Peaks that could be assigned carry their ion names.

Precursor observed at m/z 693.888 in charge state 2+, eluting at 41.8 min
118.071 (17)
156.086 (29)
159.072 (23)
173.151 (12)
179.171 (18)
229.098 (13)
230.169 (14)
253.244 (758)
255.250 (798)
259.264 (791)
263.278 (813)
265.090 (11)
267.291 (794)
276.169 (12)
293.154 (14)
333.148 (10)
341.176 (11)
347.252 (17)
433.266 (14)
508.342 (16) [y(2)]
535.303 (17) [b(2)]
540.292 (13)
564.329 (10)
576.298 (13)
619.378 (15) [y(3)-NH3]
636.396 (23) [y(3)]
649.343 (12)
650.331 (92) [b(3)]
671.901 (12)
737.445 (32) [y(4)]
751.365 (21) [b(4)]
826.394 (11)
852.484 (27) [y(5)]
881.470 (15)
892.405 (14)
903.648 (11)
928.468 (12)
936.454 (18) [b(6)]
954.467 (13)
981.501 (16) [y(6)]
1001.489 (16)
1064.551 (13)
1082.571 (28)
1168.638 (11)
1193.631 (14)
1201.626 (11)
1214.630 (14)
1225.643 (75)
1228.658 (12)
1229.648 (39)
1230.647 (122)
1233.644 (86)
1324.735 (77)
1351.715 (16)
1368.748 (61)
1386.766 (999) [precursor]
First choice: (tmtpro)-TEDTQGK(tmtpro)
Match confidence: probable, 90%
Mods: a TMTpro tag on the N-terminus and a TMTpro tag on K7
Elemental formula: C46[13C]14H101N11[15N]4O21
Monoisotopic mass: 1385.7648 Da
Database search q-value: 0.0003
Stretches of unproven order: none

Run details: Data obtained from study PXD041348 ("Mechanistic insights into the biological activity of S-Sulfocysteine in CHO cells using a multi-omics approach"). Species: Cricetulus griseus. The sample was digested using trypsin. Spectrometer: timsTOF Pro.